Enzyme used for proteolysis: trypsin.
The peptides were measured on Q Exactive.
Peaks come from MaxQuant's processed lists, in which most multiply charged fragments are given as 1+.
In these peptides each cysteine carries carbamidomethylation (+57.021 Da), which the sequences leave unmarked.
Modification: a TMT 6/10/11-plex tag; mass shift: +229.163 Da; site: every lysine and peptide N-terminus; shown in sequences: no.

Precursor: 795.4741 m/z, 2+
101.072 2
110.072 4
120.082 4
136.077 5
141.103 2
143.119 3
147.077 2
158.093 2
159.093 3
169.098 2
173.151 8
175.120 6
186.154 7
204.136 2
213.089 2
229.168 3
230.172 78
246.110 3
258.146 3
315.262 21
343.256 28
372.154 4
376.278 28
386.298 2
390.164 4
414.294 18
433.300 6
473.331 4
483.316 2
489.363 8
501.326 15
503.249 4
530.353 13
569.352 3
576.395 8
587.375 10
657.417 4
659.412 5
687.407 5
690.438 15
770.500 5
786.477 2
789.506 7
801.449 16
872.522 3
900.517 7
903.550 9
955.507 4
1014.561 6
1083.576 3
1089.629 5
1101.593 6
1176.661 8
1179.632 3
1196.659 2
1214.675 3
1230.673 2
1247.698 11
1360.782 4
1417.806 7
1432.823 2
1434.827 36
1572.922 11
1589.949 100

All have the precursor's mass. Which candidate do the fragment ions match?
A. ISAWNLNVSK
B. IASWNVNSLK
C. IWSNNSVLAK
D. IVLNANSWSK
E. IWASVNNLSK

It's B: IASWNVNSLK.

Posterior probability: 99%
Peak labels: precursor 1589.95 | whole tag 230.17 | b1 343.26 | y1 376.28 | a1 315.26 | b2 414.29 | b5 801.45 | y4 690.44 | b3 501.33 | y9 1247.70 | y6 903.55 | y2 489.36 | y8 1176.66 | y3 576.40 | b6 900.52 | y5 789.51 | b7 1014.56 | b8 1101.59 | a4 659.41 | b4 687.41 | y7 1089.63 | a3 473.33 | W immonium 159.09 | b9 1214.68 | a6 872.52 | b8-H2O 1083.58 | b3-H2O 483.32 | b9-H2O 1196.66 | a2 386.30 | precursor-H2O++ 786.48 | y9-NH3 1230.67